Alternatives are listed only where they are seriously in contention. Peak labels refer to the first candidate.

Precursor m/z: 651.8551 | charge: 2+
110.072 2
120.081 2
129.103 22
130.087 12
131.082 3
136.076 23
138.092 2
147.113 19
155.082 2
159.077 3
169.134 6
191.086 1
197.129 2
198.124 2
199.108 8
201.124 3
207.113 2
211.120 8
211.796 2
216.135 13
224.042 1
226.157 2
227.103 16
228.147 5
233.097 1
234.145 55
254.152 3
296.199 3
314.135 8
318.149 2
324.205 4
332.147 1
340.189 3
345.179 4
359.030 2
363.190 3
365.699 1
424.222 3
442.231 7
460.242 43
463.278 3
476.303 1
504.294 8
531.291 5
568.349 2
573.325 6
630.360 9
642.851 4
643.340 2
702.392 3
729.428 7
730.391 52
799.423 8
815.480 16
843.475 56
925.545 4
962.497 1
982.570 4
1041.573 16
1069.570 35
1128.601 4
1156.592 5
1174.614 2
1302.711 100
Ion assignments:
147.113: y1 +K
234.145: y2 +S
363.190: y3 +E
460.242: y4 +P
573.325: y5 +L
799.423: y7 +PE
228.147: b2 +AR
504.294: b4 +LY
730.391: b6 +PE
365.699: b6++
843.475: b7 +L
1069.570: b9 +PE
129.103: y1-H2O
130.087: y1-NH3
216.135: y2-H2O
345.179: y3-H2O
442.231: y4-H2O
211.120: b2-NH3
324.205: b3-NH3
702.392: a6
815.480: a7
1041.573: a9
642.851: p-H2O++
643.340: p-NH3++
1302.711: p
199.108: internal PE-CO
227.103: internal PE
314.135: internal PES
340.189: internal PEL
136.076: imm. Y
Matches:
* ARLYPELPESK	near certain, 99%
PTMs: none; Elemental formula: C59H95N15O18; Mass error: -1.8 ppm; Share of listed intensity explained: 85%; Cleavages seen: 7 of 10; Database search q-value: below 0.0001; Protein's organism: Bacillus subtilis; Neutral mass: 1301.696 Da; Order not shown by the fragments: A1-R2, L3-Y4, P5-E6

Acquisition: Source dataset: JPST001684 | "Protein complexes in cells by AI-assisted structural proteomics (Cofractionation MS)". Organism: Bacillus subtilis subsp. subtilis str. 168. Conditions of this sample: strain: 168. Peptides were produced with trypsin as the protease. The instrument used was Q Exactive.